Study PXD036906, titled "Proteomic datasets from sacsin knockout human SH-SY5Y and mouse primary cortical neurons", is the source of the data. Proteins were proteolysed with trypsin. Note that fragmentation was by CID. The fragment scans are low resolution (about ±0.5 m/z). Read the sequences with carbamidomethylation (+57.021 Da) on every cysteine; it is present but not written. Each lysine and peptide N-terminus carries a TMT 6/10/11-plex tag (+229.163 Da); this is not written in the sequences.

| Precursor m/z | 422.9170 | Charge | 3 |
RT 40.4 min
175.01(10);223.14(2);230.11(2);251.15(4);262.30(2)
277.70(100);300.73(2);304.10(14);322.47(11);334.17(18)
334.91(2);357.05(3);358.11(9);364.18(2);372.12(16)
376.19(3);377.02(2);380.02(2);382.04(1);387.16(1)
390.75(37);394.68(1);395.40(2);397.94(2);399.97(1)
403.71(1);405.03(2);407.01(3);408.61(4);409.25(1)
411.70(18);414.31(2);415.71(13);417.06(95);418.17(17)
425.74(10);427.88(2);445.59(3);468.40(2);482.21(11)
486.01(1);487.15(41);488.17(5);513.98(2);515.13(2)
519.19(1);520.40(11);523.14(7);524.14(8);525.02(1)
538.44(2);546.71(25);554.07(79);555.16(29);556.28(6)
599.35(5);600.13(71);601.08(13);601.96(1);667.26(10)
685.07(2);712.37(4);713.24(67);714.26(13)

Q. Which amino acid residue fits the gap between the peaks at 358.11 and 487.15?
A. The gap comes to 129.04. The residue that fits is glutamate (E), residue mass 129.04.

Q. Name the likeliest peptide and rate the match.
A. GAELLHLER - 99%

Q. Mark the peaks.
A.
y1 175.01
y2 304.10
y4 554.07
y4(2+) 277.70
y5 667.26
y5(2+) 334.17
y6(2+) 390.75
b2 358.11
b3 487.15
b4 600.13
b5 713.24
b5(2+) 357.05
b6(2+) 425.74
b7(2+) 482.21
b8(2+) 546.71
b3 M+1 488.17
y4 M+1 555.16
b4 M+1 601.08
b5 M+1 714.26

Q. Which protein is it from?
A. Diacylglycerol kinase eta (Dgkh, D3YXJ0), residues 1171 to 1179.

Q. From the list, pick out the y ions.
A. y1, y2, y4, y5 and y6.

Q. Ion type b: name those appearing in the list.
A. b2, b3, b4, b5, b6, b7 and b8.